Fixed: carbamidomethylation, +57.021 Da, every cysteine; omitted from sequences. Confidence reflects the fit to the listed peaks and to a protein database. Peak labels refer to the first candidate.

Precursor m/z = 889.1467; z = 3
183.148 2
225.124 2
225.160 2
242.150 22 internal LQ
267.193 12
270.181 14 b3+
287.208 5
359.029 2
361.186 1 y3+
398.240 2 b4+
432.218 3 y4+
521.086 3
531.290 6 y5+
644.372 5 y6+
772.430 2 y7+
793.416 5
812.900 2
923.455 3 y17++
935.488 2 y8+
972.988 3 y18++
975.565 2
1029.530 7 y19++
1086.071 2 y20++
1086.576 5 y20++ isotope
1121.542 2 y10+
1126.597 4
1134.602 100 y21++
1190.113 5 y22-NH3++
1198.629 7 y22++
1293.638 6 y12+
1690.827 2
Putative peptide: GVLQPILVRPSPDTAGEYQIVAGER (99%)
Calculated monoisotopic mass: 2664.4235 Da | Error: -2.0 ppm | Cleavages seen: 14 of 24

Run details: The specimen is from Caulobacter vibrioides. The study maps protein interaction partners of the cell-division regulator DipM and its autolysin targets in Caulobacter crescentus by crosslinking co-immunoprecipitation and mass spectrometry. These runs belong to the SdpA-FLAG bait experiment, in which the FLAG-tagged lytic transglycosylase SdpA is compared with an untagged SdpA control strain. Sample details: strain: NA1000 derivative; material: cells; extract: anti-FLAG co-immunoprecipitation after formaldehyde crosslinking. Cleaved with trypsin. Note that the data were acquired on Q Exactive Plus with HCD fragmentation.